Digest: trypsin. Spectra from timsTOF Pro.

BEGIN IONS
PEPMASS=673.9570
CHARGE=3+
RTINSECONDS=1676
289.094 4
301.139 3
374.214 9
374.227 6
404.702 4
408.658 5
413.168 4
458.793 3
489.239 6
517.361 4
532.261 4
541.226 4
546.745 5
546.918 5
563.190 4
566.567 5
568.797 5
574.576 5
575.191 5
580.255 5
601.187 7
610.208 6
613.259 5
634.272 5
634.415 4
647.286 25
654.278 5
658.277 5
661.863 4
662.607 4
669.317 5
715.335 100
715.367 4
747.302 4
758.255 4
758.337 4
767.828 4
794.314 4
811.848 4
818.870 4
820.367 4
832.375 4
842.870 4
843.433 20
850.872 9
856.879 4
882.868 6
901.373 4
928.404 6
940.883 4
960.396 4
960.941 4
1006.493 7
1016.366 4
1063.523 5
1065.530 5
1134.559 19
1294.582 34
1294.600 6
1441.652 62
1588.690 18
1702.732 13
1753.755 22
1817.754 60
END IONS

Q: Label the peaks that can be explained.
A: 374.214 (y3) | 489.239 (y4) | 715.335 (y6) | 843.433 (y7) | 1006.493 (y8) | 1063.523 (y9) | 532.261 (y9++) | 1134.559 (y10) | 1294.582 (y11) | 1441.652 (y12) | 1588.690 (y13) | 1702.732 (y14) | 1817.754 (y15) | 842.870 (y14-H2O++) | 1753.755 (y15-CH4SO) | 289.094 (internal-C(cam)AG) | 413.168 (internal-PEDA) | 541.226 (internal-PEDAQ)

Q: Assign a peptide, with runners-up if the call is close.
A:
* TTDNM(ox)FC(cam)AGYKPEDAQR (99%)

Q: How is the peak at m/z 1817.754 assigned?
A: Ion y15 is the peak at m/z 1817.754: the last 15 residues (DNMFCAGYKPEDAQR), charge 1+.

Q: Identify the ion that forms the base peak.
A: Identity of m/z 715.335: y6 - the last 6 residues (PEDAQR), charge 1+.

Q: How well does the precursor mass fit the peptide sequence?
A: The m/z should be 673.9560 in theory, so the error is +1.5 ppm.